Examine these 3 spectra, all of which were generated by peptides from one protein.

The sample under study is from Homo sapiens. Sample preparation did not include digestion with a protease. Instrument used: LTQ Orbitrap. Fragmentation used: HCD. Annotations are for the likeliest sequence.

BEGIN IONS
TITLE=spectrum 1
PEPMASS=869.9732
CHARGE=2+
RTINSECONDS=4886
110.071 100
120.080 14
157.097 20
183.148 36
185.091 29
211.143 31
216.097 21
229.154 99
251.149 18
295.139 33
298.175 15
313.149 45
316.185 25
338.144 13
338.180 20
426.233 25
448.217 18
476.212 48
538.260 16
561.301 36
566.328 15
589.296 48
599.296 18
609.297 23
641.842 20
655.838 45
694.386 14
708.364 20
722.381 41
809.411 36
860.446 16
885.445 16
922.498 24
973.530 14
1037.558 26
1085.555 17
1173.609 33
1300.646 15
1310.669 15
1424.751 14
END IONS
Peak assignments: H immonium at 110.071; int. PS-CO at 157.097; a(2)+ at 183.148; int. PS at 185.091; b(2)+ at 211.143; int. SQ at 216.097; y(2)+ at 229.154; int. HL at 251.149; int. PSQ-H2O at 295.139; b(3)+ at 298.175; int. PSQ at 313.149; y(3)+ at 316.185; int. AEH at 338.144; int. HLS at 338.180; b(4)+ at 426.233; int. PSQY at 476.212; a(5)+ at 561.301; y(5)+ at 566.328; b(5)+ at 589.296; b(12)++ at 655.838; b(8)+ at 860.446; b(9)+ at 973.530; y(10)+ at 1037.558; b(11)+ at 1173.609; b(12)+ at 1310.669
Putative IDs: {"LPSQYITGLAEHLSPL": "98%"}

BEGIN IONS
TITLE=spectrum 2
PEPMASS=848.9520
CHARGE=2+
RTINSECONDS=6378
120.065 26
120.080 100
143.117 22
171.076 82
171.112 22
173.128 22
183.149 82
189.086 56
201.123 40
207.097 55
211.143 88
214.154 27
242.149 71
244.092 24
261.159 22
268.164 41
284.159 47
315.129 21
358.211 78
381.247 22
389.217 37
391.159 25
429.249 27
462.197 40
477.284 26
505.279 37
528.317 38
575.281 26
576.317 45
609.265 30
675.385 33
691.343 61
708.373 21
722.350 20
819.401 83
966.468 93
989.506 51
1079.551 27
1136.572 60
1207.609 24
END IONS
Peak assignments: y(1)+ at 120.065; F immonium at 120.080; a(2)+ at 143.117; b(2)+ at 171.112; y(2)-H2O+ at 189.086; y(2)+ at 207.097; b(3)+ at 268.164; int. ADQ at 315.129; int. PLF at 358.211; b(4)+ at 381.247; int. QFL at 389.217; int. DQF at 391.159; int. APLF at 429.249; int. FADQ at 462.197; int. PLFF at 505.279; b(5)+ at 528.317; int. PLFFA at 576.317; b(6)+ at 675.385; int. PLFFAD at 691.343; b(9)+ at 989.506; b(10)+ at 1136.572
Putative IDs: {"VAPLFFADQFLQLST": "99%"}

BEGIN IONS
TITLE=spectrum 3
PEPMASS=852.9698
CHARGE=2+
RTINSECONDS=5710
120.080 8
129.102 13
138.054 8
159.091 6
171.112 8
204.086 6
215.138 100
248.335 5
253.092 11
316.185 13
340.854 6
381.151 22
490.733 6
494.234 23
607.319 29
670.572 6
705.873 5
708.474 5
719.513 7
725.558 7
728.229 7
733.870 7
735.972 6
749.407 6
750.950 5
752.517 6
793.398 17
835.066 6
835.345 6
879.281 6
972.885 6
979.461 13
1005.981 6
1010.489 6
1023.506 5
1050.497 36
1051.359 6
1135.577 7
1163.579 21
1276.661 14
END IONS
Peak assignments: W immonium at 159.091; y(2)+ at 215.138; b(2)+ at 253.092; y(3)+ at 316.185; b(3)+ at 381.151; b(4)+ at 494.234; b(5)+ at 607.319; b(6)+ at 793.398; b(8)+ at 979.461; b(9)+ at 1050.497; b(10)+ at 1163.579; b(11)+ at 1276.661
Putative IDs: {"DHQLLWGEALLITPV": "99%"}

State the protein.
Lysosomal alpha-glucosidase (GAA, P10253).

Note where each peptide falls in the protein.
VAPLFFADQFLQLST (236-250), LPSQYITGLAEHLSPL (252-267), DHQLLWGEALLITPV (741-755).

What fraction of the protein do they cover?
They cover 46 of 952 residues (5%).